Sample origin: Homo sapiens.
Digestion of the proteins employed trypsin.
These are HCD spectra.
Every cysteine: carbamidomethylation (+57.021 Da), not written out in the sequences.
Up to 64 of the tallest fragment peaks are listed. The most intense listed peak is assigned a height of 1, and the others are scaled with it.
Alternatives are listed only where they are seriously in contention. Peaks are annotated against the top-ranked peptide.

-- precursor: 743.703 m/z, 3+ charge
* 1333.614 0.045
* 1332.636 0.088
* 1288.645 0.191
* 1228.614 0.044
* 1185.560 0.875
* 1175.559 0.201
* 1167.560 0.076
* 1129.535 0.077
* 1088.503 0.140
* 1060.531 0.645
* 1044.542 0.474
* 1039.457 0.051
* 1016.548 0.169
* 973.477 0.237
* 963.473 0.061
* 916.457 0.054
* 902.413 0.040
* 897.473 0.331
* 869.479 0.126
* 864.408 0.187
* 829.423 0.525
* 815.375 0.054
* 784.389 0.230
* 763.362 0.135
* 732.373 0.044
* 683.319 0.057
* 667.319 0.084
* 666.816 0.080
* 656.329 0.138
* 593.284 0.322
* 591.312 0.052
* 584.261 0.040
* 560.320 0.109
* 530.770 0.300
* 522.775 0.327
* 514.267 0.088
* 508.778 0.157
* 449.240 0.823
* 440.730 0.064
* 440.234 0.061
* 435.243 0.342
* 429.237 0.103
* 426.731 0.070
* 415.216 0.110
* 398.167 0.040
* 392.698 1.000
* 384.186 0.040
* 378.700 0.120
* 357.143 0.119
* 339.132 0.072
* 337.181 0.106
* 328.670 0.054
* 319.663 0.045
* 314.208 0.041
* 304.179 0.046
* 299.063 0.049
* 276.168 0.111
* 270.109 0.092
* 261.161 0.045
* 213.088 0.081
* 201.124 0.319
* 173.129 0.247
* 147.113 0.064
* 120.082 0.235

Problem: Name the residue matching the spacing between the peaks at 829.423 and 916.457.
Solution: They sit 87.034 apart, and that matches serine (S) (residue mass 87.032).

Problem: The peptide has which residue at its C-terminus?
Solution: Residue: lysine (K).

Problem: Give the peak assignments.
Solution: 392.698 (b6(2+)) | 1185.560 (y11) | 449.240 (b7(2+)) | 829.423 (y7) | 1044.542 (b8) | 897.473 (b7) | 522.775 (b8(2+)) | 593.284 (y11(2+)) | 973.477 (y9) | 120.082 (immonium F) | 784.389 (b6) | 1016.548 (a8) | 1088.503 (y10) | 656.329 (b5) | 869.479 (a7) | 357.143 (PDGS internal) | 415.216 (y7(2+)) | 560.320 (y4) | 270.109 (PDG internal) | 1332.636 (y12) | 514.267 (b8-17(2+)) | 667.319 (y12(2+) iso1) | 213.088 (PD internal) | 666.816 (y12(2+)) | 440.730 (b7-17(2+)) | 147.113 (y1) | 963.473 (y17(2+)) | 440.234 (b7-18(2+)) | 683.319 (PGDQWV internal) | 328.670 (b5(2+)) | 916.457 (y8) | 304.179 (b2) | 319.663 (b5-18(2+)) | 261.161 (LF internal) | 732.373 (y6) | 398.167 (PGDQ internal) | 384.186 (b6-17(2+))

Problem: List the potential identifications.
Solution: FRHSQQLFPDGSPGDQWVK [confident]

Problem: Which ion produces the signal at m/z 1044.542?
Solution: At m/z 1044.542 the ion is b8, which denotes the first 8 residues (FRHSQQLF), charge 1+.

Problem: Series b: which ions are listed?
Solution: b2, b5, b6, b7 and b8.